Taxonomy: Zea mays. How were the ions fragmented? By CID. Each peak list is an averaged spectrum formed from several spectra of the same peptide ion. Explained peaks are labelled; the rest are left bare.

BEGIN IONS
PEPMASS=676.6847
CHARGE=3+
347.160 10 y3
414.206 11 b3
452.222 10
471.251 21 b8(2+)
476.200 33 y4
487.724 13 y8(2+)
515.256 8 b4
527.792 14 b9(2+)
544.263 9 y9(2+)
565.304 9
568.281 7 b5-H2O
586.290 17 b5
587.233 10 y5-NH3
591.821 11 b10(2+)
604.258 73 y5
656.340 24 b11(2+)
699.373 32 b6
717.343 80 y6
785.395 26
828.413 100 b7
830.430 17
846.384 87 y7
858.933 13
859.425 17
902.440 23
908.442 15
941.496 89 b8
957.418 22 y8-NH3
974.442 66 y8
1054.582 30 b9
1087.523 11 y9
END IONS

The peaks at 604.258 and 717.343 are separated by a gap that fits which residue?
The spacing comes out at 113.085. That corresponds to leucine or isoleucine (L/I), residue mass 113.084.

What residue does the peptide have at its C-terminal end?
The residue is arginine (R).

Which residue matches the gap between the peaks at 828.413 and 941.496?
The gap is 113.083, which matches leucine or isoleucine (L/I), residue mass 113.084.

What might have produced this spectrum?
YHLTALELLQELQEDGR - 99%

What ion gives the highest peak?
The identity of the m/z 828.413 peak is b7: the first 7 residues (YHLTALE), charge 1+.

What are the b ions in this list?
b3, b4, b5, b6, b7, b8, b9, b10 and b11.